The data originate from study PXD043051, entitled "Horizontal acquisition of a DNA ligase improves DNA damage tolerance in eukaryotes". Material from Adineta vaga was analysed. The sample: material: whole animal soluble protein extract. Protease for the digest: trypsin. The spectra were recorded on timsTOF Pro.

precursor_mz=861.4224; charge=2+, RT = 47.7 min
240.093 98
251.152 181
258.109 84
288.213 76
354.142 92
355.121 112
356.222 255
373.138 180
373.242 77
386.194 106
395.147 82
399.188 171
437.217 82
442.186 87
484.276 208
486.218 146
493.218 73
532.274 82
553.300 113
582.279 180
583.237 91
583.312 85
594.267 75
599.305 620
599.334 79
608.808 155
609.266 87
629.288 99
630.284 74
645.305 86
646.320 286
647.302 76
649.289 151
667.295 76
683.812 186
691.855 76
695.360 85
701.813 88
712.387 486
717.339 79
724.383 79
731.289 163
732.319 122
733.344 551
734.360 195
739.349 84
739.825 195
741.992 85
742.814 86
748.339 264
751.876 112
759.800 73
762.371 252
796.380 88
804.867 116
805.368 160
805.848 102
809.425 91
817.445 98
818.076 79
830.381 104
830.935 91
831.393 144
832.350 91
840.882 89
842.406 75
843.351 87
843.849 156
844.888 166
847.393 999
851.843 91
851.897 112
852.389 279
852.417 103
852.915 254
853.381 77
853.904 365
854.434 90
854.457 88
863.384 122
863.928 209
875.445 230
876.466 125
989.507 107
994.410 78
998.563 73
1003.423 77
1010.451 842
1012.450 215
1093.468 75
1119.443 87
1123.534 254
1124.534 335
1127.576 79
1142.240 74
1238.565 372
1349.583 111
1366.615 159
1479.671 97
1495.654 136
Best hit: ILEQDLYNSNEDLR [0.99]
Modified residues: none; Chemical formula: C73H116N20O28; Cleavages seen: 10 of 13; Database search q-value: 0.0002; Order not shown by the fragments: E11-R14
Marked peaks: {"258.11": "int(EQ)", "356.22": "b3", "373.14": "int(EQD)", "484.28": "b4", "486.22": "int(LEQD)", "532.27": "y4", "582.28": "b5-NH3", "599.31": "b5", "629.29": "y5-NH3", "646.32": "y5", "683.81": "y11^2+", "695.36": "b6-NH3", "712.39": "b6", "733.34": "y6", "739.83": "y12-NH3^2+", "748.34": "y12^2+", "796.38": "y13-NH3^2+", "804.87": "y13^2+", "805.37": "y13^2+ isotope", "847.39": "y7", "852.42": "prec-H2O^2+", "852.92": "prec-NH3^2+", "875.45": "b7", "989.51": "b8", "1010.45": "y8", "1123.53": "y9", "1124.53": "y9 isotope", "1238.57": "y10", "1349.58": "y11-NH3", "1366.62": "y11", "1495.65": "y12"}